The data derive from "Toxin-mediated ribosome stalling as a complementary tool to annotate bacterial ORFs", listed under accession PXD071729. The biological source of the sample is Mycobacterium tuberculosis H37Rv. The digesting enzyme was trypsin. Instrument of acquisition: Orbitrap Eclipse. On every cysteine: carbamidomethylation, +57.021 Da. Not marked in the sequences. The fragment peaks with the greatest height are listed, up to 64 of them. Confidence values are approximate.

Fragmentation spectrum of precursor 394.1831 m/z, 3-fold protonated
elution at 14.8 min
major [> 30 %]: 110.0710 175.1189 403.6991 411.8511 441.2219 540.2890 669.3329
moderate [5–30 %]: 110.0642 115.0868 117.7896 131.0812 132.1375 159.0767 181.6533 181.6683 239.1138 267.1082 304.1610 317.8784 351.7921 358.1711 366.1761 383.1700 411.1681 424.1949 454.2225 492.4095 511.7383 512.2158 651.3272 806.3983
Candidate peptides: {"TGDTHEVHER": 0.99}
PTMs: none; Monoisotopic mass: 1179.5269 Da; Error: +0.5 ppm; Share of listed intensity explained: 78%; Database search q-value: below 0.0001; Taxon: Mycobacterium tuberculosis
Annotation: 110.07 imm. H | 131.08 a2 | 159.08 b2 | 175.12 y1 | 239.11 internal TH | 267.11 internal HE | 304.16 y2 | 366.18 internal HEV | 403.70 y6++ | 424.19 y3-NH3 | 441.22 y3 | 454.22 y7++ | 511.74 y8++ | 512.22 b5 | 540.29 y4 | 651.33 y5-H2O | 669.33 y5 | 806.40 y6